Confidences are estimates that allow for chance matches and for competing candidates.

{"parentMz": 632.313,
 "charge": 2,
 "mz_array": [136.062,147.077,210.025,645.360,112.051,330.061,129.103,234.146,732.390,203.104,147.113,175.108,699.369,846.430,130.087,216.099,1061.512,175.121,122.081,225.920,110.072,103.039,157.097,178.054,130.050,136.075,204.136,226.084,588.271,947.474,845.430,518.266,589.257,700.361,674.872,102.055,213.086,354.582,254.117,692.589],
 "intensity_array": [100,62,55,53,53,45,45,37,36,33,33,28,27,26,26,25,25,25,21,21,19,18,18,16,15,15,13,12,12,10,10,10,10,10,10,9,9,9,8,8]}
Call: TTNTNSPNSISK (99%)
Elemental formula: C50H86N16O22; Calculated mass: 1262.6103 Da; Backbone bonds with an ion: 7 of 11; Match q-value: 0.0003; Measured neutral mass: 1262.611 Da
Peak identities: y1-H2O at 129.103 | y1-NH3 at 130.087 | y1 at 147.113 | a2 at 175.108 | b2 at 203.104 | y2 at 234.146 | y6 at 645.360 | y7 at 732.390 | y8 at 846.430 | y9 at 947.474 | y10 at 1061.512

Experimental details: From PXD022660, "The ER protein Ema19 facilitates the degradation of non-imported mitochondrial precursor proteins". The study's record names Chlamydomonas reinhardtii and Saccharomyces cerevisiae. The protease here was trypsin. Acquired on Q Exactive HF. Processing: isotope clusters collapsed and converted to charge 1; other peaks left as measured.